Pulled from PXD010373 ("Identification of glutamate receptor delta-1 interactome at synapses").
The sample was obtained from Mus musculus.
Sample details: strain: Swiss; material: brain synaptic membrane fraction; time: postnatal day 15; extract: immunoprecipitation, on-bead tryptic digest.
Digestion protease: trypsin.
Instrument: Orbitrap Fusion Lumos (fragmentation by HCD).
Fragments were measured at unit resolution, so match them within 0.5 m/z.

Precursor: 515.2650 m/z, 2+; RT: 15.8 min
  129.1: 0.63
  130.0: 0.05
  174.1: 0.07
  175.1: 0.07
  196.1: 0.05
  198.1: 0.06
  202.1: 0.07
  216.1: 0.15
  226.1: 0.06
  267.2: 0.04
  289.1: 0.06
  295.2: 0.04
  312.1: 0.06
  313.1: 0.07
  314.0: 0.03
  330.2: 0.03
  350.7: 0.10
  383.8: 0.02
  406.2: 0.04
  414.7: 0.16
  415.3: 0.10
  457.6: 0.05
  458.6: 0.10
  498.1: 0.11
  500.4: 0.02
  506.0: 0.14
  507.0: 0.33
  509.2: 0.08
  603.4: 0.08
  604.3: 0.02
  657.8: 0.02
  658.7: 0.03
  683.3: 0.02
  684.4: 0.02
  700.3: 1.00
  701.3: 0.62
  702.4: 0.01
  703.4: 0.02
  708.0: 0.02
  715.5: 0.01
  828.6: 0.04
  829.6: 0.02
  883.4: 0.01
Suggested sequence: NSKPWQGGR
P(correct): 0.99
Molecular formula: C44H68N16O13
Precursor mass error: +0.3 ppm
Backbone bonds with an ion: 6 of 8
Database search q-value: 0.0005
Protein: Glutamate receptor ionotropic, delta-2 (Grid2, Q61625)
Protein's organism: Mus musculus
Observed mass: 1028.515 Da
Fragment matches: 175.1: y1; 289.1: y3; 603.4: y5; 700.3: y6; 350.7: y6^2+; 414.7: y7^2+; 458.6: y8^2+; 202.1: b2; 330.2: b3; 683.3: y6-NH3; 312.1: b3-H2O; 313.1: b3-NH3; 174.1: a2; 506.0: precursor-H2O^2+; 604.3: y5 13C